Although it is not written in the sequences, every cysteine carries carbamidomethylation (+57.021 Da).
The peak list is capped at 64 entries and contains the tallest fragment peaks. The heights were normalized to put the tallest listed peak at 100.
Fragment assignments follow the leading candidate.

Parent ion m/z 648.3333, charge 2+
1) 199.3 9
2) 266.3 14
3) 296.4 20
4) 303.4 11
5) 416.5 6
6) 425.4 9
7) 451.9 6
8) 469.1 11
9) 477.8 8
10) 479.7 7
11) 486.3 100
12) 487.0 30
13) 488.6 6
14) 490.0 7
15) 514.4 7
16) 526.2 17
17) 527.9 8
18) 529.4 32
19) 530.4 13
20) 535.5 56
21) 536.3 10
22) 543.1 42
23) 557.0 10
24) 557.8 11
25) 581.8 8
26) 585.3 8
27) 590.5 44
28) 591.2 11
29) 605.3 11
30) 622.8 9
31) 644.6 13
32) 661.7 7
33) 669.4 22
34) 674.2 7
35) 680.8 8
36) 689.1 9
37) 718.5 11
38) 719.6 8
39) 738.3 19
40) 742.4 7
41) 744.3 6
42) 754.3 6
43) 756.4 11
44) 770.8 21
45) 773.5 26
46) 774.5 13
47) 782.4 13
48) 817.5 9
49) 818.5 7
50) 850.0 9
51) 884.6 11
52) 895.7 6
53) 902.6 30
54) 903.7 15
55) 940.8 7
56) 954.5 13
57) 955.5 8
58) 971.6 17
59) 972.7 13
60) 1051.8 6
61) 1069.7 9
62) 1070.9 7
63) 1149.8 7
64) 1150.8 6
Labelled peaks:
m/z 303.4: y2
m/z 416.5: y3
m/z 529.4: y4
m/z 644.6: y5
m/z 773.5: y6
m/z 902.6: y7
m/z 451.9: y7++
m/z 1069.7: y8
m/z 535.5: y8++
m/z 1149.8: b9
m/z 756.4: y6-NH3
m/z 884.6: y7-H2O
m/z 971.6: y8-H3PO4
m/z 486.3: y8-H3PO4++
m/z 543.1: y9-H3PO4++
m/z 296.4: b3-H3PO4
m/z 425.4: b4-H3PO4
m/z 669.4: b6-H3PO4
m/z 782.4: b7-H3PO4
m/z 895.7: b8-H3PO4
m/z 1051.8: b9-H3PO4
m/z 199.3: a2
m/z 530.4: y4 M+1
m/z 774.5: y6 M+1
m/z 903.7: y7 M+1
m/z 972.7: y8-H3PO4 M+1
m/z 1150.8: b9 M+1
Best match: LIS(ph)EEDLLRK, 0.99
Elemental formula: C53H95N14O21P; Calculated monoisotopic mass: 1294.6534 Da; Intensity explained: 56%; Bonds covered: 8 of 9; From protein: Myc proto-oncogene protein (MYC, P01106); Residues: 428-437; Organism: Homo sapiens; Measured neutral mass: 1294.652 Da; Residues the ladder does not order: none

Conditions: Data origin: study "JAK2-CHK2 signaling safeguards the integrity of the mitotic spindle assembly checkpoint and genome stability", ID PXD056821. Sample origin: Homo sapiens. Sample conditions: strain: HEK293T; material: anti-myc immunoprecipitate from cell lysate; treatment: untreated; medium: DMEM with 10% fetal bovine serum; extract: anti-myc immunoprecipitation. Which instrument? LTQ Orbitrap Elite. The fragment scans are low resolution (about ±0.5 m/z).